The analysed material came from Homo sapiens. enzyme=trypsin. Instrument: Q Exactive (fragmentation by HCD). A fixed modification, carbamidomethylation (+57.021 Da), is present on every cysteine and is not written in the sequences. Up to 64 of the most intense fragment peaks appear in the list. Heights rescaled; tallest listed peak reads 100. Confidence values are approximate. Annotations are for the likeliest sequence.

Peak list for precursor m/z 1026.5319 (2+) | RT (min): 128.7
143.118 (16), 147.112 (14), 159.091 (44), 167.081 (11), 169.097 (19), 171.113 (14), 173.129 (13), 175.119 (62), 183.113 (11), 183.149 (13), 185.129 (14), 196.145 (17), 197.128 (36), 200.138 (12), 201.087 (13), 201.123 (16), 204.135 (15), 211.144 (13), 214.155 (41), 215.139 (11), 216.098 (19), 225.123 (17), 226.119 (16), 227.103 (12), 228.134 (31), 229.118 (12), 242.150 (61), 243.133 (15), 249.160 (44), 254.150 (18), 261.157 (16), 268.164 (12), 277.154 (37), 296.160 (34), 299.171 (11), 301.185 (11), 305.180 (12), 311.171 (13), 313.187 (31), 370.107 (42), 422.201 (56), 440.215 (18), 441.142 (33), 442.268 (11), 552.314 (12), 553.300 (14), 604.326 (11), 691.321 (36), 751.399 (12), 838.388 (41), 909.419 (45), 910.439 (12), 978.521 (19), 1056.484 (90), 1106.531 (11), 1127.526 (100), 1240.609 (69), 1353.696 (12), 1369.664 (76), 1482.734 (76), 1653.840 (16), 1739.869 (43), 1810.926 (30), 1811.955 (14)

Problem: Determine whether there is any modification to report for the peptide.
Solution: No modifications to list.

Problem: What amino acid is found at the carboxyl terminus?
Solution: R, arginine.

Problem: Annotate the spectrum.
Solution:
m/z 1127.526: y10
m/z 1056.484: y9
m/z 1369.664: y12
m/z 1482.734: y13
m/z 1240.609: y11
m/z 175.119: y1
m/z 242.150: b2
m/z 909.419: y8
m/z 1739.869: y16
m/z 838.388: y7
m/z 214.155: a2
m/z 691.321: y6
m/z 296.160: b3-NH3
m/z 313.187: b3
m/z 228.134: internal-GGL
m/z 1810.926: y17
m/z 216.098: internal-ASG
m/z 440.215: b5-NH3
m/z 225.123: b2-NH3
m/z 143.118: internal-GL-CO
m/z 243.133: internal-LE
m/z 553.300: b6-NH3
m/z 185.129: internal-LA
m/z 171.113: internal-GL
m/z 552.314: b6-H2O
m/z 215.139: internal-LE-CO

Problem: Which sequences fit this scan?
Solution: QLASGLLELAFAFGGLCER, 99%

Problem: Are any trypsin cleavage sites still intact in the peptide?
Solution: The peptide contains none.